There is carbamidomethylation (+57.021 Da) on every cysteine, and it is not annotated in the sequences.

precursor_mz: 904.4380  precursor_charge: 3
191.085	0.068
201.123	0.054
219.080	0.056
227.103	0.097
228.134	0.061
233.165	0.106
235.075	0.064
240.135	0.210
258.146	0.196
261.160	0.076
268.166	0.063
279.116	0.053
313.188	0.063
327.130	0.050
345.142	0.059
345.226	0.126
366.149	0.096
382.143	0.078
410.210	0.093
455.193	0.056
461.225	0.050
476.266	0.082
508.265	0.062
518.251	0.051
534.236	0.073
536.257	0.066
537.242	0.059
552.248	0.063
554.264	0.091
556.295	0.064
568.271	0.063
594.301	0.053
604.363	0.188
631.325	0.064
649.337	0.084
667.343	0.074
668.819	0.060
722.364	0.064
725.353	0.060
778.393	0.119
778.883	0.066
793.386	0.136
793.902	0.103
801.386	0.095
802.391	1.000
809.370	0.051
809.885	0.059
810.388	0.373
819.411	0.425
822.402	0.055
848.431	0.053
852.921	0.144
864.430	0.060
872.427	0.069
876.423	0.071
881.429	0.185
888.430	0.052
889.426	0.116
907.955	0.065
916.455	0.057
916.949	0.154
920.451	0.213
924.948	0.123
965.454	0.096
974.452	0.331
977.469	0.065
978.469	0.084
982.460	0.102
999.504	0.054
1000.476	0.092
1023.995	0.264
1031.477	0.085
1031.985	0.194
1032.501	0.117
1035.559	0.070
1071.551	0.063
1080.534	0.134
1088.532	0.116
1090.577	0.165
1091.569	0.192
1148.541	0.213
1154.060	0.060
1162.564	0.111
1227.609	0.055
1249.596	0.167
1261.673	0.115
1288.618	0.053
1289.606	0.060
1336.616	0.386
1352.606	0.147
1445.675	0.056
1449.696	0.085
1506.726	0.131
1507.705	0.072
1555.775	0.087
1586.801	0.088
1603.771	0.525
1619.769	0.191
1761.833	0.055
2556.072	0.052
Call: GISM(ox)FLVDAGTPGLSTGNEEDKMGIR, 0.99
Modifications: oxidation on M4
Formula: C114H187N31O41S2
Theoretical neutral mass: 2710.2942 Da
Error: -0.8 ppm
Matched intensity: 50%
Backbone bonds with an ion: 19 of 25
Protein: Acyl-CoA dehydrogenase, C-terminal domain protein (ANACAC_01346, B0MCQ4)
Position in protein: 178-203
Measured neutral mass: 2710.292 Da
Ions assigned:
201.12 → internal-IS
233.17 → internal-FL-CO
235.08 → internal-SM(ox)
240.14 → b(3)-H2O
258.15 → b(3)
261.16 → internal-FL
268.17 → internal-PGL
345.14 → internal-DAGT
345.23 → y(3)
382.14 → internal-SM(ox)F
476.27 → y(4)
534.24 → b(5)-H2O
552.25 → b(5)
604.36 → y(5)
668.82 → y(12)++
725.35 → y(13)++
793.39 → y(15)-H2O++
802.39 → y(15)++
848.43 → y(7)
852.92 → y(16)++
872.43 → y(17)-H2O++
881.43 → y(17)++
907.96 → y(18)-H2O++
916.95 → y(18)++
965.45 → y(19)-H2O++
974.45 → y(19)++
977.47 → y(8)
1024.00 → y(20)++
1080.53 → y(21)++
1148.54 → y(10)
1154.06 → y(22)++
1227.61 → y(23)++
1249.60 → y(11)
1336.62 → y(12)
1449.70 → y(13)
1506.73 → y(14)
1603.77 → y(15)
1761.83 → y(17)

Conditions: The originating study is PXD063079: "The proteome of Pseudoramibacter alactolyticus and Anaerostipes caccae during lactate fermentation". Organisms in this study: Anaerostipes caccae and Pseudoramibacter alactolyticus. The proteins underwent trypsin digestion. The fragmentation method was HCD, and the measurements were made on Q Exactive.